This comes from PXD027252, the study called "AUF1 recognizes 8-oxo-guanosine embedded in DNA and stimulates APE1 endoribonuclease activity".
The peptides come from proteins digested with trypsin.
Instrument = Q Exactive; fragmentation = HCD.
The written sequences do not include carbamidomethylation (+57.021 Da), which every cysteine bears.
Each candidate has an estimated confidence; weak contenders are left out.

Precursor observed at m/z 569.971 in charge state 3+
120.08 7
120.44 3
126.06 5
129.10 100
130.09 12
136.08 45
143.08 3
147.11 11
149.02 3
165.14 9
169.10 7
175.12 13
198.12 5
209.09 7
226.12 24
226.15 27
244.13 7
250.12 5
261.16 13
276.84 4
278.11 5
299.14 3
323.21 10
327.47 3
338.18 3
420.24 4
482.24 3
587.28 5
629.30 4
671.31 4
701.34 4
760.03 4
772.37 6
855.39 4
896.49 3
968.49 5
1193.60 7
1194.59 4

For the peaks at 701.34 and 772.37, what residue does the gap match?
The step is 71.03; alanine (A) has residue mass 71.04 and matches it.

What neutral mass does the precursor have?
1706.891 Da; that is (m/z − 1.00728) times 3.

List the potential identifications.
KPPKPQLM[+15.9949]ANYYNK
Certainty: 0.99

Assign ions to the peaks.
y1-H2O 129.10
y1-NH3 130.09
imm(Y) 136.08
y1 147.11
b2 226.15
y2-NH3 244.13
y2 261.16
b3 323.21
y4 587.28
y10 2+ 629.30
y5 701.34
y6 772.37
y8-CH4SO 968.49
y10-CH4SO 1193.60

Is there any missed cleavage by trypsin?
It has none.

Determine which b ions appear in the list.
b2 and b3.

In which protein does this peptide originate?
Eukaryotic translation initiation factor 3 subunit A (EIF3A, Q14152), residues 265 to 278.

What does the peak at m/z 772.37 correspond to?
Ion: y6. m/z: 772.37. Corresponds to the last 6 residues (ANYYNK), charge 1+.